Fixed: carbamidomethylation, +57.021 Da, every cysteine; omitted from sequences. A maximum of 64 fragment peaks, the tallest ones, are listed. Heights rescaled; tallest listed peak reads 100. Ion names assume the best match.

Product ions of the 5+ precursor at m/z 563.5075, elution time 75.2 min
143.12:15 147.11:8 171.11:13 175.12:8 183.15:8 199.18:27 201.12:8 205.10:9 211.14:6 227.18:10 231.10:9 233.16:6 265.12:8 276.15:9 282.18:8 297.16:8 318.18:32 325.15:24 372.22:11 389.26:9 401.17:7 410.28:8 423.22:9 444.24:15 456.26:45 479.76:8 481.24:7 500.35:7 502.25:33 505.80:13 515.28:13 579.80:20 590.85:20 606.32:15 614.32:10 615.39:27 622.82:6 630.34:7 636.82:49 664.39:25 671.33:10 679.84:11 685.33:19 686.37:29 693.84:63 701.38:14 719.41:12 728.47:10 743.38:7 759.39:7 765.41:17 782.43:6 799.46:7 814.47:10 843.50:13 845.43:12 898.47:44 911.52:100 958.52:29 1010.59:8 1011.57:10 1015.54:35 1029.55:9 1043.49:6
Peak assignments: 147.11 (y1 +K); 276.15 (y2 +E); 502.25 (y4 +PE); 630.34 (y5 +K); 701.38 (y6 +A); 814.47 (y7 +L); 911.52 (y8 +P); 456.26 (y8++); 1010.59 (y9 +V); 505.80 (y9++); 590.85 (y11++ +GI); 664.39 (y12++ +F); 231.10 (b2 +TE); 481.24 (b4 +LH); 845.43 (b7 +LNH); 423.22 (b7++); 958.52 (b8 +L); 479.76 (b8++); 1029.55 (b9 +A); 515.28 (b9++); 579.80 (b10++ +E); 636.82 (b11++ +N); 693.84 (b12++ +N); 743.38 (b13++ +V); 685.33 (b12-NH3++); 143.12 (internal-GI-CO); 171.11 (internal-GI); 183.15 (internal-PL-CO); 205.10 (internal-FG); 211.14 (internal-PL); 282.18 (internal-PLA); 318.18 (internal-FGI); 410.28 (internal-PLAK)
ID: TELHLNHLAENNVFGIVPLAKPEEK as its M+1 isotope
Confidence in the match: 90%
Monoisotopic mass: 2811.4919 Da | Explained intensity: 60% | Protein: Unconventional myosin-XVIIIa (MYO18A, Q92614) | Residues: 611-635 | Species: Homo sapiens | Observed mass: 2812.501 Da (M+1 peak) | Residues whose order the peaks leave open: T1-E2, L3-H4, L5-H7, G15-I16, P22-E23

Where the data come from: The sample was prepared from Homo sapiens. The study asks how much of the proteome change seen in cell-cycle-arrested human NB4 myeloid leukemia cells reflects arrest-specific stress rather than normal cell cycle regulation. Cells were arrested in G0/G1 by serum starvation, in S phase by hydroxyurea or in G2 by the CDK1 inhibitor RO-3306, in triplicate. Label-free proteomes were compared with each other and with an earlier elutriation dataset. The sample: strain: NB4; material: cells; medium: RPMI-1640; method: label-free nanoLC-MS/MS, Q Exactive, Top10 HCD. Enzyme used for proteolysis: trypsin. Fragmentation | HCD.